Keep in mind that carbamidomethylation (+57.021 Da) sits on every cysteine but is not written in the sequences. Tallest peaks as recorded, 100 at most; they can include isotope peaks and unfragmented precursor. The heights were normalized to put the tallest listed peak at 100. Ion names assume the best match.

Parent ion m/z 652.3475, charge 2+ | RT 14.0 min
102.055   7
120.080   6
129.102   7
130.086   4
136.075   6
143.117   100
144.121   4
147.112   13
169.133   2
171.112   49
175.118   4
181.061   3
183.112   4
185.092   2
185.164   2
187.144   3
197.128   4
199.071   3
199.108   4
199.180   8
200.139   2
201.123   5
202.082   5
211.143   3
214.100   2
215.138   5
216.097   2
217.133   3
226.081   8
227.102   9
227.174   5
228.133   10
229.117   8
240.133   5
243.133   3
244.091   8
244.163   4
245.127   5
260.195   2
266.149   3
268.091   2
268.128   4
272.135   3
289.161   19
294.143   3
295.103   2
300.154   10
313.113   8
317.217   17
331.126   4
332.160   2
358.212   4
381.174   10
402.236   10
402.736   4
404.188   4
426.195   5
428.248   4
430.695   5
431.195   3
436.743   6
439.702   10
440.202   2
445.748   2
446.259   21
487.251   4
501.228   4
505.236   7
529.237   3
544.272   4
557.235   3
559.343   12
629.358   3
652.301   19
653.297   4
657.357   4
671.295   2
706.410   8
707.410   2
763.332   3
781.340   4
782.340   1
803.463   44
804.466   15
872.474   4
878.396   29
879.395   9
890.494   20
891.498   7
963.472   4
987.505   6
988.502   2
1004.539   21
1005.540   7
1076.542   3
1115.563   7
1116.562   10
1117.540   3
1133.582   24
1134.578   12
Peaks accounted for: 102.055 -> imm. E | 120.080 -> imm. F | 129.102 -> y1-H2O | 130.086 -> y1-NH3 | 143.117 -> a2 | 144.121 -> a2 isotope | 147.112 -> y1 | 171.112 -> b2 | 185.092 -> int SP | 201.123 -> int VE-CO | 202.082 -> int NS | 215.138 -> int IE-CO | 216.097 -> int EN-CO | 217.133 -> int PF-CO | 226.081 -> int EN-H2O | 229.117 -> int VE | 243.133 -> int IE | 244.091 -> int EN | 245.127 -> int PF | 260.195 -> y2 | 300.154 -> b3 | 313.113 -> int ENS-H2O | 317.217 -> y3 | 331.126 -> int ENS | 332.160 -> int SPF | 358.212 -> int PFI | 402.236 -> y7²⁺ | 402.736 -> y7²⁺ isotope | 428.248 -> y4-H2O | 436.743 -> y8-H2O²⁺ | 445.748 -> y8²⁺ | 446.259 -> y4 | 487.251 -> int PFIE | 501.228 -> b5 | 544.272 -> int PFIEG | 559.343 -> y5 | 657.357 -> int PFIEGL | 706.410 -> y6 | 707.410 -> y6 isotope | 803.463 -> y7 | 804.466 -> y7 isotope | 890.494 -> y8 | 891.498 -> y8 isotope | 987.505 -> y9-NH3 | 988.502 -> y9-NH3 isotope | 1004.539 -> y9 | 1005.540 -> y9 isotope | 1115.563 -> y10-H2O | 1116.562 -> y10-NH3 | 1133.582 -> y10 | 1134.578 -> y10 isotope
Matches: {"AVENSPFIEGLK": "99%"}
Modifications: none; Calculated monoisotopic mass: 1302.6820 Da; Precursor error: -1.2 ppm; Explained intensity: 68%; Cleavages seen: 10 of 11; Organism: Dictyostelium discoideum

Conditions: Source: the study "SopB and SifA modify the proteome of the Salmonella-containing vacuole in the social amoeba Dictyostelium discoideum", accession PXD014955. Species listed for the study: Dictyostelium discoideum and Salmonella enterica subsp. enterica serovar Typhimurium str. 14028S. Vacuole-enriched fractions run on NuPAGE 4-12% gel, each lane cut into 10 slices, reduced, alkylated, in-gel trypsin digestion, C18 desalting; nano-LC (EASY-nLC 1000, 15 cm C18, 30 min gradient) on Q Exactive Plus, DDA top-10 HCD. Conditions of this sample: fraction: gel slice 4. The protease here was trypsin. Ion dissociation was performed by HCD.